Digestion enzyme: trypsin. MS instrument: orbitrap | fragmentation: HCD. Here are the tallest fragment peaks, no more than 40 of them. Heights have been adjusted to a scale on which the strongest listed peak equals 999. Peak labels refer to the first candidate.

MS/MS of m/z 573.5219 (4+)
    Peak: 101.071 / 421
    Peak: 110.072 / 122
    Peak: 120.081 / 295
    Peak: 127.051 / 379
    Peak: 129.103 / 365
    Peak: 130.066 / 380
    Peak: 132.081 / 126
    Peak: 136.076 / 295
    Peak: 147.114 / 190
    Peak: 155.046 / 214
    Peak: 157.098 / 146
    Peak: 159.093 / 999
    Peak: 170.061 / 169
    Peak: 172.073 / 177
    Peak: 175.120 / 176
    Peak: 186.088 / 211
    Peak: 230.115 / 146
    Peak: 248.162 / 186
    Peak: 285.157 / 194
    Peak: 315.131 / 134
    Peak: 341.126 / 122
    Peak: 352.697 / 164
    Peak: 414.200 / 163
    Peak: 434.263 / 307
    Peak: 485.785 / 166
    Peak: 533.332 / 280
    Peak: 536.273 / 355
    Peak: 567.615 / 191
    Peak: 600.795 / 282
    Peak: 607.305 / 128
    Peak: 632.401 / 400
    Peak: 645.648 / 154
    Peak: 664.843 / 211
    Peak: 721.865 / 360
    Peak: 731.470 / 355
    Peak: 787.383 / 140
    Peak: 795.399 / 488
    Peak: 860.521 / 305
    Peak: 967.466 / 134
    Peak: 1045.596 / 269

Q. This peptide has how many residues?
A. Length: 18 residues.

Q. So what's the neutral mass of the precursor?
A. It is 2290.058 Da, since (m/z − 1.00728) × 4 gives that value.

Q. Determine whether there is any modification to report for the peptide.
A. No reportable modification.

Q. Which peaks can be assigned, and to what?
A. 175.120 -> y1 +R, 352.697 -> y5^2, 536.273 -> y8^2 +HTE, 600.795 -> y9^2 +E, 664.843 -> y10^2 +K, 721.865 -> y11^2 +N, 795.399 -> y12^2 +F, 967.466 -> y15^2 +DTQ, 172.073 -> b2 +GN, 155.046 -> b2-NH3, 341.126 -> b3-NH3, 101.071 -> Imm-Q, 110.072 -> Imm-H, 120.081 -> Imm-F, 159.093 -> Imm-W

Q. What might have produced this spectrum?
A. GNWDTQFNKEHTEERPFR 99%